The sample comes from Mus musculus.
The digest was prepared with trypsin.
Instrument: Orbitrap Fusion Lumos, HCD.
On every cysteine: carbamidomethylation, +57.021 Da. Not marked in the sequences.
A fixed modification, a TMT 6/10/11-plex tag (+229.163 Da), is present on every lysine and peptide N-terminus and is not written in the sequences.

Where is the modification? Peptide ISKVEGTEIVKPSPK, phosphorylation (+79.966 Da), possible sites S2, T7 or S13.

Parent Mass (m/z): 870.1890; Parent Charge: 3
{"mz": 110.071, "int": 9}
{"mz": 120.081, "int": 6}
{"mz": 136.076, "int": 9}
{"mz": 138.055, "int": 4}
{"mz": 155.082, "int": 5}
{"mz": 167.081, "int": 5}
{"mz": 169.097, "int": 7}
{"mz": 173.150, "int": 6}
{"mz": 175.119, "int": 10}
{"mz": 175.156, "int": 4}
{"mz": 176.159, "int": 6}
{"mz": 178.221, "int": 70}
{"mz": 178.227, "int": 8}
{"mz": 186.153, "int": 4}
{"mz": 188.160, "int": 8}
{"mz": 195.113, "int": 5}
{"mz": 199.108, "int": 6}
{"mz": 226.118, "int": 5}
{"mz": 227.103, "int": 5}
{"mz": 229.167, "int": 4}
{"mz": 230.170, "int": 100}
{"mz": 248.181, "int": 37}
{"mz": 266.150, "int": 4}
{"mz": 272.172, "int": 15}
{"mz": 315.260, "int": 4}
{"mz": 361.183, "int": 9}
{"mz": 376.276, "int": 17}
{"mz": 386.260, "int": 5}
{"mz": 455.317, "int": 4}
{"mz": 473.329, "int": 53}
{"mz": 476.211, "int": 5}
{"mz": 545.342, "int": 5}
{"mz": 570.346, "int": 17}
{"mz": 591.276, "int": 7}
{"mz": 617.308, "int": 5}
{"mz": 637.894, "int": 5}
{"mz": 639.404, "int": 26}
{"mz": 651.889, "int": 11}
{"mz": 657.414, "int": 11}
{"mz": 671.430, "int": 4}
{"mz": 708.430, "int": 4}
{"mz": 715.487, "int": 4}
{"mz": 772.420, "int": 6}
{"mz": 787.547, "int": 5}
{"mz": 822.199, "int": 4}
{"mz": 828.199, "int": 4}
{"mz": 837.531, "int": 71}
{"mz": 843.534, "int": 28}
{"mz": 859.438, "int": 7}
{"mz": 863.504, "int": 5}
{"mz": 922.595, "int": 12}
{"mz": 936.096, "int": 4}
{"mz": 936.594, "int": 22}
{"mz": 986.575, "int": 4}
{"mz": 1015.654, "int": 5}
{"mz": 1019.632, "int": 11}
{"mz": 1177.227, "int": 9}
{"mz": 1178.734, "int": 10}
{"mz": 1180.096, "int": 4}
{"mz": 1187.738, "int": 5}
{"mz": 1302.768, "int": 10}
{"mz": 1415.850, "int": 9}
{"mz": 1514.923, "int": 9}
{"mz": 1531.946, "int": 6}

S13 accounts for b(8)²⁺ at 651.889, b(11)²⁺ at 936.594 and b(8) at 1302.768, which T7 cannot do. Modification at S13 explains b(8)²⁺ at 651.889, b(11)²⁺ at 936.594 and b(8) at 1302.768; modification at S2 does not. The peptide is ISKVEGTEIVKPS[Phospho]PK; the site is S13.

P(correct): 0.99
Peak identities:
tag ion	230.170
a(1)	315.260
y(1)	376.276
y(2)-H2O	455.317
y(2)	473.329
y(4)-H3PO4	639.404
b(8)²⁺	651.889
b(9)²⁺	708.430
b(3)	787.547
precursor-H3PO4³⁺	837.531
b(11)²⁺	936.594
b(5)	1015.654
b(13)-H3PO4²⁺	1019.632
b(8)	1302.768
b(9)	1415.850
b(10)	1514.923